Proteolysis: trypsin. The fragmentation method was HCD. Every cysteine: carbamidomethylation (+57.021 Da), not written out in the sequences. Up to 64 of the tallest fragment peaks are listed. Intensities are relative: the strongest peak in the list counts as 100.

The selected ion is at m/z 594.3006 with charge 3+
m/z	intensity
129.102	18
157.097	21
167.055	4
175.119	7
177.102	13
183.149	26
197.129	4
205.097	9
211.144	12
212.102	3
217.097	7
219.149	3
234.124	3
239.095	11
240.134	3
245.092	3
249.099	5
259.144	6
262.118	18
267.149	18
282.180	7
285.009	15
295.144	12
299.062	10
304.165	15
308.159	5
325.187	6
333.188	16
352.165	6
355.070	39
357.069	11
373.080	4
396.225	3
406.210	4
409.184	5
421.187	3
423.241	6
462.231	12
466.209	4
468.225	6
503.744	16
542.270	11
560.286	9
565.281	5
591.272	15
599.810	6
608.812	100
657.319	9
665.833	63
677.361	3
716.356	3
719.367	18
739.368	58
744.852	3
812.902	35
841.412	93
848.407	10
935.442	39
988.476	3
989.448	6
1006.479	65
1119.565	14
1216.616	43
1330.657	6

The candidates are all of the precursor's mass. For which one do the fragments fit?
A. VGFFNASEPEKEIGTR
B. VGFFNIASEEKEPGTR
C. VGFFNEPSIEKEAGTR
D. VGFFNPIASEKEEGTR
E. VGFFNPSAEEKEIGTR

Selected: D, VGFFNPIASEKEEGTR.

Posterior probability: 0.99
Fragment matches: a2 (129.102), b2 (157.097), y1 (175.119), internal-GF-CO (177.102), internal-PI-CO (183.149), internal-GF (205.097), internal-PI (211.144), internal-NP (212.102), internal-FN-CO (234.124), internal-FN (262.118), internal-FF-CO (267.149), internal-PIA (282.180), internal-FF (295.144), b3 (304.165), internal-NPI (325.187), y3 (333.188), internal-GFF (352.165), internal-NPIA (396.225), internal-FFN (409.184), y4 (462.231), internal-GFFN (466.209), y8(2+) (468.225), y9(2+) (503.744), y14(3+) (542.270), y10(2+) (560.286), b5 (565.281), y5 (591.272), y11-H2O(2+) (599.810), y11(2+) (608.812), y12-NH3(2+) (657.319), y12(2+) (665.833), y6 (719.367), y13(2+) (739.368), b14-NH3(2+) (744.852), y14(2+) (812.902), y15(2+) (841.412), y7 (848.407), y8 (935.442), y9-H2O (988.476), y9-NH3 (989.448), y9 (1006.479), y10 (1119.565), y11 (1216.616), y12 (1330.657)